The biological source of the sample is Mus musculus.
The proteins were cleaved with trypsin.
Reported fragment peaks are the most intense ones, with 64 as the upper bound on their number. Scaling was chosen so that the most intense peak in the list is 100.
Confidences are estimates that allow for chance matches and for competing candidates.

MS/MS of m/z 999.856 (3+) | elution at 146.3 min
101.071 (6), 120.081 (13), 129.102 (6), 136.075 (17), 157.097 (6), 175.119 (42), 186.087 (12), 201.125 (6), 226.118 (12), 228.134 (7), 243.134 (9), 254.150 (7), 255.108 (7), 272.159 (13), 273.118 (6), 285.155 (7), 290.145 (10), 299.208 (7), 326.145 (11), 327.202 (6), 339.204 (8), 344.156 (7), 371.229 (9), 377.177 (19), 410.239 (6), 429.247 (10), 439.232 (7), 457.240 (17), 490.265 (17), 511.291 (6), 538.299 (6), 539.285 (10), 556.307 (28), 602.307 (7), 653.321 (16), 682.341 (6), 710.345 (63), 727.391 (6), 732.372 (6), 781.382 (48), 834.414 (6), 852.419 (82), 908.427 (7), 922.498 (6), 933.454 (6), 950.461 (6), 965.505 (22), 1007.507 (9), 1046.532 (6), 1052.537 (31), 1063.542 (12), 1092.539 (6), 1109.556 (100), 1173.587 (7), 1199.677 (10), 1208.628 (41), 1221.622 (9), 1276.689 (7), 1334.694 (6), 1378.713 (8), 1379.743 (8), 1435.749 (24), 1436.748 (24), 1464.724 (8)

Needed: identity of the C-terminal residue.
R = arginine.

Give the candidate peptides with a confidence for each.
GQSALVGSSYISALEVGGLVGSIAAGYLSDR
Probability correct: 0.99

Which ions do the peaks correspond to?
| m/z | ion |
|---|---|
| 175.119 | y(1) |
| 290.145 | y(2) |
| 377.177 | y(3) |
| 490.265 | y(4) |
| 653.321 | y(5) |
| 710.345 | y(6) |
| 781.382 | y(7) |
| 852.419 | y(8) |
| 965.505 | y(9) |
| 1052.537 | y(10) |
| 1109.556 | y(11) |
| 1208.628 | y(12) |
| 1435.749 | y(15) |
| 186.087 | b(2) |
| 273.118 | b(3) |
| 344.156 | b(4) |
| 457.240 | b(5) |
| 556.307 | b(6) |
| 950.461 | b(10) |
| 1063.542 | b(11) |
| 1221.622 | b(13) |
| 1334.694 | b(14) |
| 834.414 | y(8)-H2O |
| 1092.539 | y(11)-NH3 |
| 255.108 | b(3)-H2O |
| 326.145 | b(4)-H2O |
| 439.232 | b(5)-H2O |
| 538.299 | b(6)-H2O |
| 539.285 | b(6)-NH3 |
| 429.247 | a(5) |
| 129.102 | internal VG-CO |
| 157.097 | internal VG |
| 201.125 | internal IS |
| 228.134 | internal GGL |
| 243.134 | internal LE |
| 254.150 | internal SAL-H2O |
| 272.159 | internal SAL |
| 327.202 | internal VGGL |
| 371.229 | internal SALV |
| 101.071 | immonium Q |
| 136.075 | immonium Y |
| 1436.748 | y(15) iso1 |

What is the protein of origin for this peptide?
Solute carrier family 37 (glucose-6-phosphate transporter), member 4 (Slc37a4, A0A1L1SUI3), residues 256 to 286 (not unique: other genes encoding it, 1).

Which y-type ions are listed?
y1, y2, y3, y4, y5, y6, y7, y8, y9, y10, y11, y12 and y15.